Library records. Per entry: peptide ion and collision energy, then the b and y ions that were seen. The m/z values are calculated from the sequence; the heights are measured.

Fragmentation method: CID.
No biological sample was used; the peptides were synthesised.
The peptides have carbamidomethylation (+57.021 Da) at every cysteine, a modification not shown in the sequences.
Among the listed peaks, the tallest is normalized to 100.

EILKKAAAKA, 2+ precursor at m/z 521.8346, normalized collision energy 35
216.13 1 y5 2+
218.15 6 y2
243.13 10 b2
289.19 4 y3
342.23 3 b6 2+
344.23 3 y7 2+
356.22 7 b3
360.22 6 y4
400.77 30 y8 2+
413.26 6 b8 2+
431.26 10 y5
457.31 17 y9 2+
477.31 100 b9 2+
484.31 3 b4
559.36 22 y6
612.41 4 b5
683.45 4 b6
687.45 17 y7
754.48 6 b7
800.54 26 y8
825.52 14 b8

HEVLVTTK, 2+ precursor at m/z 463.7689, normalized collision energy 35
147.11 6 y1
240.13 2 b4 2+
248.16 12 y2
267.11 54 b2
330.72 6 y6 2+
340.19 1 b6 2+
349.21 23 y3
366.18 13 b3
390.72 1 b7 2+
395.24 2 y7 2+
448.28 8 y4
479.26 12 b4
561.36 21 y5
578.33 22 b5
660.43 100 y6
679.38 11 b6
780.43 7 b7
789.47 60 y7

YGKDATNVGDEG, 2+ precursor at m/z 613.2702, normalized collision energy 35
205.08 5 y2
221.09 1 b2
320.11 3 y3
349.19 3 b3
377.13 13 y4
425.21 3 b8 2+
453.72 2 b9 2+
464.21 7 b4
476.20 20 y5
503.23 4 y10 2+
511.23 19 b10 2+
531.74 5 y11 2+
535.25 19 b5
575.75 100 b11 2+
590.24 29 y6
636.30 16 b6
691.29 14 y7
750.34 19 b7
762.33 4 y8
849.41 71 b8
877.35 8 y9
906.43 12 b9
1005.45 6 y10
1021.46 28 b10
1062.47 4 y11

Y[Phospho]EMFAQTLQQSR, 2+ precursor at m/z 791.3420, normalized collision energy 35
262.15 11 y2
373.08 35 b2
390.21 30 y3
466.25 1 y8 2+
504.12 37 b3
518.27 74 y4
539.79 3 y9 2+
605.31 29 y10 2+
631.35 41 y5
651.19 28 b4
669.83 3 y11 2+
722.23 47 b5
732.40 95 y6
850.28 43 b6
860.46 83 y7
931.50 100 y8
951.33 18 b7
1064.42 41 b8
1078.56 57 y9
1192.47 26 b9
1209.60 17 y10
1320.53 20 b10
1407.57 11 b11

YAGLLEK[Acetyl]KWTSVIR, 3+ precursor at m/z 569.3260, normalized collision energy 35
235.11 11 b2
288.20 2 y2
292.13 6 b3
381.22 2 y6 2+
387.27 3 y3
405.21 6 b4
445.27 4 y7 2+
473.27 2 b8 2+
474.30 15 y4
518.30 6 b5
530.32 10 y8 2+
575.35 8 y5
594.84 17 y9 2+
616.84 8 b10 2+
647.34 2 b6
651.38 49 y10 2+
707.92 7 y11 2+
736.44 100 y12 2+
761.43 5 y6
771.95 22 y13 2+
817.45 4 b7
945.54 2 b8

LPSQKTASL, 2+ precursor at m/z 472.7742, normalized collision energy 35
211.14 9 b2
219.13 5 y2
363.71 1 b7 2+
367.71 6 y7 2+
407.23 12 b8 2+
416.23 100 y8 2+
426.23 2 b4
519.31 5 y5
554.33 2 b5
647.37 6 y6
726.41 6 b7
734.40 22 y7
813.45 2 b8
831.46 6 y8

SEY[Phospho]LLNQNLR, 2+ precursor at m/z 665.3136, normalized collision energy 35
217.08 4 b2
288.20 5 y2
402.25 32 y3
460.11 43 b3
530.30 38 y4
557.28 26 y8 2+
573.20 47 b4
621.80 5 y9 2+
644.35 100 y5
686.28 33 b5
757.43 54 y6
800.32 15 b6
870.52 45 y7
928.38 16 b7
1042.42 6 b8
1113.55 25 y8
1155.51 23 b9

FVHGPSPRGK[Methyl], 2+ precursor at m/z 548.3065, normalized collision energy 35
247.14 1 b2
356.71 5 y7 2+
361.68 7 b7 2+
384.20 26 b3
425.24 100 y8 2+
441.22 12 b4
471.30 3 y4
474.77 3 y9 2+
625.31 1 b6
655.39 32 y6
712.41 49 y7
849.47 5 y8

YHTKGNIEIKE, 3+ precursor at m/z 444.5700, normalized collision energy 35
148.06 21 y1
276.16 6 y2
301.13 47 b2
316.19 4 y5 2+
351.17 2 b6 2+
373.21 2 y6 2+
389.24 17 y3
401.72 15 y7 2+
402.18 9 b3
407.71 6 b7 2+
465.77 4 y8 2+
472.24 9 b8 2+
516.29 100 y9 2+
518.28 13 y4
528.78 8 b9 2+
584.82 30 y10 2+
587.29 2 b5
592.82 32 b10 2+
631.37 4 y5
701.34 2 b6
802.43 6 y7
943.46 2 b8
1056.55 8 b9

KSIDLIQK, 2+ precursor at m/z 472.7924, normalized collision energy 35
147.11 18 y1
216.13 3 b2
222.63 1 b4 2+
275.17 6 y2
329.22 3 b3
335.71 12 b6 2+
388.26 4 y3
399.74 3 b7 2+
408.74 3 y7 2+
444.25 24 b4
501.34 31 y4
557.33 19 b5
616.37 15 y5
670.41 19 b6
729.45 18 y6
798.47 30 b7
816.48 100 y7

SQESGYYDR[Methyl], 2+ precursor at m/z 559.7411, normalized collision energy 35
189.13 3 y1
216.10 35 b2
304.16 6 y2
345.14 20 b3
432.17 9 b4
467.22 20 y3
489.19 4 b5
516.23 3 y8 2+
630.29 12 y4
652.26 8 b6
687.31 30 y5
774.34 60 y6
815.32 3 b7
903.38 100 y7
930.35 3 b8